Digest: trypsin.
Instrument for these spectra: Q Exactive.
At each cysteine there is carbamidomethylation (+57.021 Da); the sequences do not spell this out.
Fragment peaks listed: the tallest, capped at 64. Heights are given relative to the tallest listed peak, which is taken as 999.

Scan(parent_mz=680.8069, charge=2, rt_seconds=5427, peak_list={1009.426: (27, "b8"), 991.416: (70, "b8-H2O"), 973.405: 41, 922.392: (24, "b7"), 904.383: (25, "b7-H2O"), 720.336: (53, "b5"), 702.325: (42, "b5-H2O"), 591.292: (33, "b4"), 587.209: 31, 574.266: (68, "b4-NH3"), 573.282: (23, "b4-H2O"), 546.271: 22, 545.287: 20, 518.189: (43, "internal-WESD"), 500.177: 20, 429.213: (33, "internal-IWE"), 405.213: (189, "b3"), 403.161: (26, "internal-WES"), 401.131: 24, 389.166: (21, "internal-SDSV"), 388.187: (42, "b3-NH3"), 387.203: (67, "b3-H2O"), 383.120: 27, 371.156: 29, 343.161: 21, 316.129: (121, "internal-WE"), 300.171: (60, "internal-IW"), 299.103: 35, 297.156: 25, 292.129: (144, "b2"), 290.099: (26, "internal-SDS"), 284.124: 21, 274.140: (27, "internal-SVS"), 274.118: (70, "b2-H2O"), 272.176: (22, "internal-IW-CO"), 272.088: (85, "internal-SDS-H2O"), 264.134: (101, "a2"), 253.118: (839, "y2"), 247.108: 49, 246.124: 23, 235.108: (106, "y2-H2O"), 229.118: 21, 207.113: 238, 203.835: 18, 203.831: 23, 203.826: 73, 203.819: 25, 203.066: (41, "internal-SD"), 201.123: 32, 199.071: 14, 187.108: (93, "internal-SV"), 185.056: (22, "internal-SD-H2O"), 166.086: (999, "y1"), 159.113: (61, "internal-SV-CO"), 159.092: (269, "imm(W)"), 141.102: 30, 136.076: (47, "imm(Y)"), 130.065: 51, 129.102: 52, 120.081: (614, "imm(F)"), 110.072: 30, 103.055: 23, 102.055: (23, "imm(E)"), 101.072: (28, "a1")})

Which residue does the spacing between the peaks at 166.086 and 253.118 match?
Observed difference: 87.032. Matching residue: serine (S). Residue mass: 87.032.

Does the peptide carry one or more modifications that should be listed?
No, none.

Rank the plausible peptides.
1. QYIWESDSVSF (confidence 0.99)